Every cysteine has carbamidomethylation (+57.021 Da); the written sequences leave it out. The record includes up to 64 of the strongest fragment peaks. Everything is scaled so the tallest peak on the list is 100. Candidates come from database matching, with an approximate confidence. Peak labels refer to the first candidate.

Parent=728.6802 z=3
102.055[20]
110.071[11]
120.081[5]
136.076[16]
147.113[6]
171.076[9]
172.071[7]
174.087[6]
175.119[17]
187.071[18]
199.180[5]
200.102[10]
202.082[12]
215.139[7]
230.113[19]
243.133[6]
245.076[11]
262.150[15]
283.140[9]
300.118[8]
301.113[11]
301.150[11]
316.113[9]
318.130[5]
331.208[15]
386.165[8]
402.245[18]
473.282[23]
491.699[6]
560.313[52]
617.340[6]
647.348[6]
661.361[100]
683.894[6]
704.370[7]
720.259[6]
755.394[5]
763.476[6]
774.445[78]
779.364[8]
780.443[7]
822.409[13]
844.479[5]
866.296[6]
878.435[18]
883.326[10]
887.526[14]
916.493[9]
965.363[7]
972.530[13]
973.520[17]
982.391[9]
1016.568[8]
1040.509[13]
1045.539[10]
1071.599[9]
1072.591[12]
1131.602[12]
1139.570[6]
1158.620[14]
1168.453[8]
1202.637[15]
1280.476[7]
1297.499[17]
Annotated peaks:
* 102.06 = immonium E
* 136.08 = immonium Y
* 174.09 = a2
* 175.12 = y1
* 187.07 = int. AD
* 200.10 = int. AAG
* 202.08 = b2
* 215.14 = int. IT
* 230.11 = int. SAA
* 243.13 = int. EI
* 245.08 = int. DE
* 283.14 = b3-H2O
* 301.15 = b3
* 316.11 = int. ADE
* 331.21 = y3
* 402.25 = y4
* 473.28 = y5
* 560.31 = y6
* 661.36 = y7
* 720.26 = b7
* 774.45 = y8
* 866.30 = b8-NH3
* 883.33 = b8
* 887.53 = y9
* 965.36 = b9-NH3
* 982.39 = b9
* 1016.57 = y10
* 1131.60 = y11
* 1168.45 = b11
* 1202.64 = y12
* 1280.48 = b12-NH3
* 1297.50 = b12
Candidates, best first: {"NSVGSDCYVADEIITSAAGVR": 0.99}
Precursor error: +1.1 ppm; Intensity explained: 67%; Protein match: Aminopeptidase W07G4.4 (LOC116302420, A0A6P8IMG4); Residues: 318-338; Precursor neutral mass: 2183.019 Da

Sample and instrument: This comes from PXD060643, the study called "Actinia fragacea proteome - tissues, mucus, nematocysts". Organism: Actinia fragacea. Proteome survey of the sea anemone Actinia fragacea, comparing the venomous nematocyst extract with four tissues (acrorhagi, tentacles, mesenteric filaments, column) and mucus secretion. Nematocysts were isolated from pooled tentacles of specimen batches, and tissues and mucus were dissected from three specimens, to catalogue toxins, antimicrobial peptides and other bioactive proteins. Conditions of this sample: extract: SDT buffer protein extract, trypsin digest. Proteolytic enzyme: trypsin. The instrument was Q Exactive HF.